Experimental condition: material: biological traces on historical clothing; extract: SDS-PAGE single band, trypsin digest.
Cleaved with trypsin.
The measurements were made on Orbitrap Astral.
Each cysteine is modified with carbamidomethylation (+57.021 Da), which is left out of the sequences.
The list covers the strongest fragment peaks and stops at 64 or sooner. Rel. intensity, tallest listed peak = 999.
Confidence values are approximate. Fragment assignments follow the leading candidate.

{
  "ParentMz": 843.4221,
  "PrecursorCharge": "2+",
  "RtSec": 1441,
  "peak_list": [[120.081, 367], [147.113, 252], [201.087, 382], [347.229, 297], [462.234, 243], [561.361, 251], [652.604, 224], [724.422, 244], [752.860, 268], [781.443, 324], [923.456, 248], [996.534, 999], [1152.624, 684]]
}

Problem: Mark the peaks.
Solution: [(147.113, "y1 +K"), (347.229, "y3 +TV"), (561.361, "y5 +TI"), (724.422, "y6 +Y"), (781.443, "y7 +G"), (996.534, "y9 +SQ"), (1152.624, "y11 +GV"), (201.087, "b2 +AE"), (120.081, "Imm-F")]

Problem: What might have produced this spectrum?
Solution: AEFGEGVSQGYTITVK (0.99)

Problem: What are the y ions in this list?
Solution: y1, y3, y5, y6, y7, y9 and y11.

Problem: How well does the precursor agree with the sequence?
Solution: Using the theoretical m/z of 843.4227, one obtains an error of -0.7 ppm.

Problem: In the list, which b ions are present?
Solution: b2.